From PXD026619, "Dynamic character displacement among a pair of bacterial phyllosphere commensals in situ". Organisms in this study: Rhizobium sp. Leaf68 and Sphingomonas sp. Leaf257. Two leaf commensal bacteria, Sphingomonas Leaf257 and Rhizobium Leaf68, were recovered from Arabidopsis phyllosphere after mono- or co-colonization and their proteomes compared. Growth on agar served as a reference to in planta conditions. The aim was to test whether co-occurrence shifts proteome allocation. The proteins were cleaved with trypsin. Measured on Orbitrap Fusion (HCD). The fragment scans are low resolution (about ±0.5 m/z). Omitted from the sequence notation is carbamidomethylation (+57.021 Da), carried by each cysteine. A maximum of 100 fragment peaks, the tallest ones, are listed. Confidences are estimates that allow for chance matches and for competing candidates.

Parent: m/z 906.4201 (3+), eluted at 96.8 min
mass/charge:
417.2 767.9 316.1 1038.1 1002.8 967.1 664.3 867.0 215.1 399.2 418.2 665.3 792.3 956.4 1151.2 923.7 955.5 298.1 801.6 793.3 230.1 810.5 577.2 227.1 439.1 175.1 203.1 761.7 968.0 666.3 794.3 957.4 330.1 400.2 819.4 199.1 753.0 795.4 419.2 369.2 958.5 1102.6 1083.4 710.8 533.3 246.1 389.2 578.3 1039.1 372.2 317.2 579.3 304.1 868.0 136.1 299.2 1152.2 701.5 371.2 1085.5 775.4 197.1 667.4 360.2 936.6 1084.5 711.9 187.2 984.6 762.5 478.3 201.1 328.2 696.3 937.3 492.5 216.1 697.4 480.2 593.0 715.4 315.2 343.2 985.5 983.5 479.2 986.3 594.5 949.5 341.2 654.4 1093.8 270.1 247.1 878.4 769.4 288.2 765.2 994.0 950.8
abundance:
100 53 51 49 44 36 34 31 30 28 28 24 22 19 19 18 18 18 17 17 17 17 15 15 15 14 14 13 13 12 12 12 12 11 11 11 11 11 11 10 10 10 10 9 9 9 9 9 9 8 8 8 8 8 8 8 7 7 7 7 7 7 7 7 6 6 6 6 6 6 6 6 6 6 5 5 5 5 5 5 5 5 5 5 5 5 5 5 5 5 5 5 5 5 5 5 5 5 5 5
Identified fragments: 175.1 -> y1 +R, 246.1 -> y2 +A, 360.2 -> y3 +N, 577.2 -> y5 +CG, 664.3 -> y6 +S, 792.3 -> y7 +Q, 955.5 -> y8 +Y, 478.3 -> y8^2+, 1083.4 -> y9 +Q, 810.5 -> y14^2+, 867.0 -> y15^2+ +L, 923.7 -> y16^2+ +I, 967.1 -> y17^2+ +S, 1002.8 -> y18^2+ +A, 1038.1 -> y19^2+ +A, 1102.6 -> y20^2+ +E, 203.1 -> b2 +SD, 316.1 -> b3 +I, 710.8 -> b14^2+, 298.1 -> b3-H2O, 288.2 -> a3, 389.2 -> a4, 399.2 -> b4-H2O or y4-H2O, 417.2 -> y4 or b4, 1151.2 -> y21^2+ or b21^2+, 136.1 -> Imm-Y, 1084.5 -> y9 isotope
Best candidate: SDITPEAASILDNAITQYQSCGNAR with a sodium ion in place of a proton (+21.982 Da) (unlocalised), 0.90
Measured neutral mass: 2716.238 Da